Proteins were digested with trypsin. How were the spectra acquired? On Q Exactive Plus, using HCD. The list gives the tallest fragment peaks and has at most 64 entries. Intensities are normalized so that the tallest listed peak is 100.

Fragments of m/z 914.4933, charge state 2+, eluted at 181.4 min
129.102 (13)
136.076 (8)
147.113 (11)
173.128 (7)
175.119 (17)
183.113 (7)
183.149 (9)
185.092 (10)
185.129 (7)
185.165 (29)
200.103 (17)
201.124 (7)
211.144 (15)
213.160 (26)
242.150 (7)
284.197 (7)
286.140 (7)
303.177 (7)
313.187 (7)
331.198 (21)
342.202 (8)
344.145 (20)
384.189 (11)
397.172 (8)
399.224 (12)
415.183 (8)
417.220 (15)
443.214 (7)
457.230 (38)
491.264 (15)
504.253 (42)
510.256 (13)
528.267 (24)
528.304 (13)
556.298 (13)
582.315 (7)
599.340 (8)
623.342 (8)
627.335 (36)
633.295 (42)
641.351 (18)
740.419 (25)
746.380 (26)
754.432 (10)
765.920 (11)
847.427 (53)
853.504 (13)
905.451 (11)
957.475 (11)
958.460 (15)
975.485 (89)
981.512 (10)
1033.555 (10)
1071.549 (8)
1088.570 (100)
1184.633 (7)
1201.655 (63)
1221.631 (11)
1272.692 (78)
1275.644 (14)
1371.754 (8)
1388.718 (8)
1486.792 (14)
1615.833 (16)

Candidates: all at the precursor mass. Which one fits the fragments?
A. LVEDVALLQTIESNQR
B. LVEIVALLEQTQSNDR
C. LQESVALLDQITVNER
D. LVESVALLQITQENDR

(A)

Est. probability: 0.99
Peak identities:
- y9, 1088.570
- y8, 975.485
- y11, 1272.692
- y10, 1201.655
- y7, 847.427
- y5, 633.295
- y4, 504.253
- b4, 457.230
- b6, 627.335
- a2, 185.165
- y6, 746.380
- b2, 213.160
- b7, 740.419
- internal-VED, 344.145
- y1, 175.119
- y14, 1615.833
- y8-NH3, 958.460
- y3, 417.220
- y13, 1486.792
- a5, 528.304
- b8, 853.504
- b5, 556.298
- internal-DVAL, 399.224
- y8-H2O, 957.475
- a6, 599.340
- internal-EDVA, 415.183
- y12, 1371.754
- y9-NH3, 1071.549
- b3, 342.202
- internal-DVA, 286.140
- y2, 303.177
- internal-VAL, 284.197
- internal-VEDV, 443.214
- internal-LQ, 242.150
- y10-NH3, 1184.633
- internal-AL, 185.129